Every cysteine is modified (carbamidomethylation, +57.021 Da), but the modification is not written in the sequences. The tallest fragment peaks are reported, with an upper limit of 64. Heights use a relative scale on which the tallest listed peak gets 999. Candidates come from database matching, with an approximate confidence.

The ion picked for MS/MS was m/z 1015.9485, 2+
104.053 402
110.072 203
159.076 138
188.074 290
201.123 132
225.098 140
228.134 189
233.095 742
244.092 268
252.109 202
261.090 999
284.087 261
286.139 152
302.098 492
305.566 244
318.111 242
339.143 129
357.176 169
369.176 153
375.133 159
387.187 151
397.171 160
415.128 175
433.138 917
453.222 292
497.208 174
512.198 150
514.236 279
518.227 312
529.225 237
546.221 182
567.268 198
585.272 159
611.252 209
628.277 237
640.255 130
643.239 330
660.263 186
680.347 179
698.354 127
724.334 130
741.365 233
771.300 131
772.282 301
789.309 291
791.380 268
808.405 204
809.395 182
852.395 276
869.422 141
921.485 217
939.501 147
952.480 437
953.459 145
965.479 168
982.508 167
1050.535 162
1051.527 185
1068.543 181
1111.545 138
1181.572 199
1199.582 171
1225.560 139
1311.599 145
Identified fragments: 104.053 is Imm-M | 110.072 is Imm-H | 159.076 is y1-17 | 225.098 is int HS | 228.134 is int LN | 233.095 is a2 | 244.092 is int NE | 252.109 is int NH | 261.090 is b2 | 284.087 is int EGD-18 | 286.139 is int GDL | 302.098 is int EGD | 318.111 is b3 | 339.143 is int NHS | 357.176 is int LNE | 375.133 is int NEM | 415.128 is b4-18 | 433.138 is b4 | 497.208 is y4-17 | 514.236 is y4 | 518.227 is a5 | 546.221 is b5 | 611.252 is y5-17 | 628.277 is y5 | 643.239 is b6-17 | 660.263 is b6 | 724.334 is y6-17 | 741.365 is y6 | 771.300 is b7-18 | 772.282 is b7-17 | 789.309 is b7 | 852.395 is y7-17 | 869.422 is y7 | 965.479 is y8-17 | 982.508 is y8 | 1111.545 is y9 | 1225.560 is y10-17
Rank 1: MEGDLNEMEIQLNHSNR(cit) 90%
Mods: citrullination on R17
Matched intensity: 66%
Bond coverage: 12 of 16
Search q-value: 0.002
Measured neutral mass: 2029.882 Da

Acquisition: Sampled organism(s): Mus musculus. Conditions of this sample: treatment: pulsed SILAC heavy lysine diet. The peptides come from proteins digested with trypsin. Fragmentation = HCD.